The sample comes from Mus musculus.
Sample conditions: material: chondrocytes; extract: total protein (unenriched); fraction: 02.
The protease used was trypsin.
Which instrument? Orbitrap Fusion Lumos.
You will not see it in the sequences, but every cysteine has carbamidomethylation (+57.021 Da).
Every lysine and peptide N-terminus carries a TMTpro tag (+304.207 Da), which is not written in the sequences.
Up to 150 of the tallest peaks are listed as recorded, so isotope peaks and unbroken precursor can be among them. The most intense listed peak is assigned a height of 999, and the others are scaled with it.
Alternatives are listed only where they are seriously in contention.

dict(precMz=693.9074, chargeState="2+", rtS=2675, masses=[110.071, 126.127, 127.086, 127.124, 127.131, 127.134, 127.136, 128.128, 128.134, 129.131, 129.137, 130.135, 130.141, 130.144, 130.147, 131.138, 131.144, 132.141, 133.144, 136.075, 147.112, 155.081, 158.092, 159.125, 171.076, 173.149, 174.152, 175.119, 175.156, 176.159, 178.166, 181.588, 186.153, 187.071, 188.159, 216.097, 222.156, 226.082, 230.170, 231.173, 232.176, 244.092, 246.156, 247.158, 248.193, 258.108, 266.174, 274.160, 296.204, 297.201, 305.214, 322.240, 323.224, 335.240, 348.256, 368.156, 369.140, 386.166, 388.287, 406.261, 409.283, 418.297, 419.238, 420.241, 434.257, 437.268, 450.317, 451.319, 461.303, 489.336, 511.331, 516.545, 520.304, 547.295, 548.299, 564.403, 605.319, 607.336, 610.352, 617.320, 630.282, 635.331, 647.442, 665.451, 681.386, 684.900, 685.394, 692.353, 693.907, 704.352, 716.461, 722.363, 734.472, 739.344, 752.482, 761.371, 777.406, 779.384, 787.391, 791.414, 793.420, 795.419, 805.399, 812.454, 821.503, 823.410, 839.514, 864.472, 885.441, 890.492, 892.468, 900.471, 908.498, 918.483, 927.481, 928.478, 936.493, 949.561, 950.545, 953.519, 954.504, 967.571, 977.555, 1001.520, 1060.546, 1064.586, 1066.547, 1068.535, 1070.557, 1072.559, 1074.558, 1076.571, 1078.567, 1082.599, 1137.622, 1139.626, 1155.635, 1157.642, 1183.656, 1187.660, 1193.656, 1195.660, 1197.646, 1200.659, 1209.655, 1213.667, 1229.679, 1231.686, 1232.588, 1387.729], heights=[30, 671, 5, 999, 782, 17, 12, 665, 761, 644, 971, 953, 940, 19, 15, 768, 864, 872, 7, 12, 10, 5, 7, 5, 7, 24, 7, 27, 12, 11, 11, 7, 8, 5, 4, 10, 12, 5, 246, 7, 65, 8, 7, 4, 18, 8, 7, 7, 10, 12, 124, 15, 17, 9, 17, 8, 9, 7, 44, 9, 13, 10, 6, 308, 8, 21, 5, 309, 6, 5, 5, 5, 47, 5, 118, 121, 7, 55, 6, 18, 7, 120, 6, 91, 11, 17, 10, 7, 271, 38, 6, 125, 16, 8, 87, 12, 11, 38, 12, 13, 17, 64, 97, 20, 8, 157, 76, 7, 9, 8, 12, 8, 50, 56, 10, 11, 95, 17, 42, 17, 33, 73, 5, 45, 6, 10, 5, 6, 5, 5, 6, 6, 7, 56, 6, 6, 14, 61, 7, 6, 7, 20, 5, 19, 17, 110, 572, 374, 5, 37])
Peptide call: DQSSTLK
ID confidence: 0.99
Alternative assignments: none found
Modified residues: only the fixed ones | Formula: C47[13C]14H105N11[15N]4O20 | Calculated monoisotopic mass: 1385.8011 Da | Error: -0.6 ppm | Matched intensity: 83% | Bond coverage: 6 of 6 | Observed mass: 1385.800 Da | Residues whose order the peaks leave open: none
Fragment annotation:
127.12: tag reporter
129.14: tag reporter
130.14: tag reporter
130.14: tag reporter
132.14: tag reporter
131.14: tag reporter
127.13: tag reporter
131.14: tag reporter
128.13: tag reporter
126.13: tag reporter
128.13: tag reporter
129.13: tag reporter
451.32: y1
420.24: b1
693.91: parent(2+)
823.41: b5
722.36: b4
305.21: cleaved tag
564.40: y2
635.33: b3
548.30: b2
805.40: b5-18
936.49: b6
665.45: y3
752.48: y4
839.51: y5
967.57: y6
795.42: a5
918.48: b6-18
607.34: a3
908.50: a6
520.30: a2
950.55: y6-17
704.35: b4-18
130.14: tag reporter
617.32: b3-18
949.56: y6-18
684.90: parent-18(2+)
127.13: tag reporter
734.47: y4-18
130.15: tag reporter
127.14: tag reporter
216.10: internal-QS
821.50: y5-18
133.14: tag reporter
647.44: y3-18